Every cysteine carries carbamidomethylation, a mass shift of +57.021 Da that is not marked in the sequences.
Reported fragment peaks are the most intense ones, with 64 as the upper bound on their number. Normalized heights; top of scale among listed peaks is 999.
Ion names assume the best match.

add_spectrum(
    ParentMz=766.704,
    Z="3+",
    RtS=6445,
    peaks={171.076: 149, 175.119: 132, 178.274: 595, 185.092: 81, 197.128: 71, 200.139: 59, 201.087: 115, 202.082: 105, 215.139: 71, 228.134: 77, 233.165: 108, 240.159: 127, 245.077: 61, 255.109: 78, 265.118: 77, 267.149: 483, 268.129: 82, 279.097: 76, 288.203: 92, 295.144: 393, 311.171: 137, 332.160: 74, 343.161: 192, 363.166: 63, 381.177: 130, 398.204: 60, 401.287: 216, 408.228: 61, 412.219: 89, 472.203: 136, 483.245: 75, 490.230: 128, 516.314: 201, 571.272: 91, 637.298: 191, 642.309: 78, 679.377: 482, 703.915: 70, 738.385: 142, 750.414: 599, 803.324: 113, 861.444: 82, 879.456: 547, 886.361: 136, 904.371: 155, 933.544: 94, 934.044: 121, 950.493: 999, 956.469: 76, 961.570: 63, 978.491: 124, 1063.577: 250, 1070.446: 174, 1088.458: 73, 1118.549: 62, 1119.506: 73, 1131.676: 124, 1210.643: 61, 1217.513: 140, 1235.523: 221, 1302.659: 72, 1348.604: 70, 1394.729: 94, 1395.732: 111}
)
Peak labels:
| m/z | ion |
|---|---|
| 175.12 | y1 |
| 288.20 | y2 |
| 401.29 | y3 |
| 516.31 | y4 |
| 679.38 | y5 |
| 750.41 | y6 |
| 879.46 | y7 |
| 950.49 | y8 |
| 1063.58 | y9 |
| 1210.64 | y10 |
| 1394.73 | y12 |
| 803.32 | b7 |
| 904.37 | b8 |
| 1088.46 | b10 |
| 1235.52 | b11 |
| 1348.60 | b12 |
| 861.44 | y7-H2O |
| 886.36 | b8-H2O |
| 1070.45 | b10-H2O |
| 1217.51 | b11-H2O |
| 185.09 | int(PS) |
| 197.13 | int(IT-H2O) |
| 201.09 | int(AE) |
| 215.14 | int(IT) |
| 245.08 | int(DE) |
| 279.10 | int(YD) |
| 332.16 | int(PSF) |
| 1395.73 | y12 isotope |
Shortlist:
* AN[Deamidated]CVDEITPSFIAEAYDLLR (prob. 95%)
Modified residues: deamidation on N2 | Theoretical neutral mass: 2297.0886 Da | Share of listed intensity explained: 53% | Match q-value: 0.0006 | Protein match: DNA replication licensing factor MCM6 (MCM6, P53091) | Taxon: Saccharomyces cerevisiae

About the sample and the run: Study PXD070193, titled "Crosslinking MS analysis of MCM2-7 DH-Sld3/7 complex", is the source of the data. The sample under study is from Saccharomyces cerevisiae. Crosslinking mass spectrometry was used to check the 3D organisation of the phosphorylated MCM2-7 double hexamer bound to Sld3-Sld7, especially the flexible Sld3/7 regions, in support of cryo-EM models. A single BS3-crosslinked preparation was digested and fractionated by size exclusion chromatography, and each fraction was analysed by LC-MS/MS, with some fractions injected twice. The protease used was trypsin. The measurements were made on Orbitrap Fusion Lumos.